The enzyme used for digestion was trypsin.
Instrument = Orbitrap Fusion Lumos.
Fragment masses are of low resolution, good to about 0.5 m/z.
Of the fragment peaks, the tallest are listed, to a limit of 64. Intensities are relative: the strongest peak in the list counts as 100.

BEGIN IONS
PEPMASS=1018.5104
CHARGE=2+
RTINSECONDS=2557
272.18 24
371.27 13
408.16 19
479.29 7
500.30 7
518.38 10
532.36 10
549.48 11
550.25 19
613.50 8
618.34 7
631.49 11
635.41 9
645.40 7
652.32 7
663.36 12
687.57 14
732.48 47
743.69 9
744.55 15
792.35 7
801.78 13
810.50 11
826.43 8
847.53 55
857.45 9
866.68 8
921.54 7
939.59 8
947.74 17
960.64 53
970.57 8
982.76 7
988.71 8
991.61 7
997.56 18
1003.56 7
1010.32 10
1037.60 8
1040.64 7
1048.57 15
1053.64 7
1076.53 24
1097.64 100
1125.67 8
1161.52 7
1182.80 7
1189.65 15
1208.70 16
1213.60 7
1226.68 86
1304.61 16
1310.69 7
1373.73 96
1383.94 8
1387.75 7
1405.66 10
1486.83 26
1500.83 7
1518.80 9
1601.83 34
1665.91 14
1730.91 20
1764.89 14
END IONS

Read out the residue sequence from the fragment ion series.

The precursor appears at m/z 1018.5104 with charge 2+; its neutral mass is 2035.006 Da.

The y series is read from the C-terminus and starts from water plus a proton (19.018):
y2 272.18: +253.16 = a gap that could be P + R
y3 371.27: +99.09 = V
y4 518.38: +147.11 = F
y5 631.49: +113.11 = L/I
y6 732.48: +100.99 = T
y7 847.53: +115.05 = D
y8 960.64: +113.11 = L/I
y9 1097.64: +137.00 = H
y10 1226.68: +129.04 = E
y11 1373.73: +147.05 = F
y12 1486.83: +113.10 = L/I
y13 1601.83: +115.00 = D
y14 1730.91: +129.08 = E
Last y ion to whole peptide (MH+): 305.10 = a gap, not read here

b ladder, starting at 1.007 for a proton, read from the N-terminus:
b ion 550.25: +549.24 = a gap, not read here
b ion 663.36: +113.11 = L/I
b ion 810.50: +147.14 = F
b ion 939.59: +129.09 = E
b ion 1076.53: +136.94 = H
b ion 1189.65: +113.12 = L/I
b ion 1304.61: +114.96 = D
b ion 1405.66: +101.05 = T
b ion 1518.80: +113.14 = L/I
b ion 1665.91: +147.11 = F
b ion 1764.89: +98.98 = V
From the final b ion to the full peptide (MH+, water subtracted): 253.11 = a gap that could be P + R

These steps get as far as <gap 305.10>EDLFEHLDTLFV<gap 253.16>, leaving the gaps open. Any L could be I.

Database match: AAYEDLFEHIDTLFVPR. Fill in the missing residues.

AAY weighs 305.138, for the gap of 305.10.
PR weighs 253.154, for the gap of 253.16.
Total: 2035.005 Da calculated, 2035.006 Da from the precursor.

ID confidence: 0.99
Peak labels: y2 at 272.18, y3 at 371.27, y4 at 518.38, y5 at 631.49, y6 at 732.48, y7 at 847.53, y8 at 960.64, y9 at 1097.64, y9 2+ at 549.48, y10 at 1226.68, y11 at 1373.73, y11 2+ at 687.57, y12 at 1486.83, y13 at 1601.83, y13 2+ at 801.78, y14 at 1730.91, y15 2+ at 947.74, b5 at 550.25, b6 at 663.36, b7 at 810.50, b8 at 939.59, b9 at 1076.53, b10 at 1189.65, b11 at 1304.61, b12 at 1405.66, b13 at 1518.80, b14 at 1665.91, b15 at 1764.89, y4-H2O at 500.30, y5-H2O at 613.50, y10-H2O at 1208.70, b5-H2O at 532.36, b6-H2O at 645.40, b7-H2O at 792.35, b8-H2O at 921.54, b12-H2O at 1387.75, b13-H2O at 1500.83, a6 at 635.41, a10 at 1161.52, precursor-NH3 2+ at 1010.32